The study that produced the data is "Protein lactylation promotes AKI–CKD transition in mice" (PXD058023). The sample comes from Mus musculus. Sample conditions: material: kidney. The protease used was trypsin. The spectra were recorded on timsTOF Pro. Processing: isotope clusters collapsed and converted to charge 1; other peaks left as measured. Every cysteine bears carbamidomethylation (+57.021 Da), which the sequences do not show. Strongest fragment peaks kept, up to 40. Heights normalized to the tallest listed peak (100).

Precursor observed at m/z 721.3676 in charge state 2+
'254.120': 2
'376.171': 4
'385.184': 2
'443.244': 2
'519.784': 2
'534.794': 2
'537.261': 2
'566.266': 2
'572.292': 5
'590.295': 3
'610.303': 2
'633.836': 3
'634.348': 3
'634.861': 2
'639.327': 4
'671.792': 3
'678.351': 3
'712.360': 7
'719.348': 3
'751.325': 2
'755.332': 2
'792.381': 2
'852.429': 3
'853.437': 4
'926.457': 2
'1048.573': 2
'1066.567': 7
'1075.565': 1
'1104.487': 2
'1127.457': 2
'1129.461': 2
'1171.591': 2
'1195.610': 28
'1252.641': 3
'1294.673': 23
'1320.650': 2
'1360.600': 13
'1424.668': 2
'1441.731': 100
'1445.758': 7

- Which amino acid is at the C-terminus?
  Glutamate (E).

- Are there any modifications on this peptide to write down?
  Yes, this peptide has hydroxyisobutyrylation on K9.

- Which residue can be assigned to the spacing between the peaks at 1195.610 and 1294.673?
  The gap is 99.063, which matches valine (V), residue mass 99.068.

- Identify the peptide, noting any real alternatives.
  NRPGNALEK(+86.04)EVE
How sure: 90%

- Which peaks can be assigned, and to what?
  - 254.120: b2-NH3
- 376.171: y3
- 572.292: y4-H2O
- 590.295: y4
- 610.303: b6
- 639.327: b11-NH3²⁺
- 712.360: precursor-H2O²⁺
- 719.348: y5
- 852.429: b8
- 1048.573: b9-H2O
- 1066.567: b9
- 1171.591: y10
- 1195.610: b10
- 1294.673: b11
- 1441.731: precursor

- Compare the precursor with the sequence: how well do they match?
  The m/z calculates to 721.3677, so the error is -0.2 ppm.

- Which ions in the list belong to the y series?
  y3, y4, y5 and y10.

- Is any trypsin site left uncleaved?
  No, none.

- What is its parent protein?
  Cytochrome b-c1 complex subunit 1, mitochondrial (Uqcrc1, Q9CZ13), residues 103 to 114.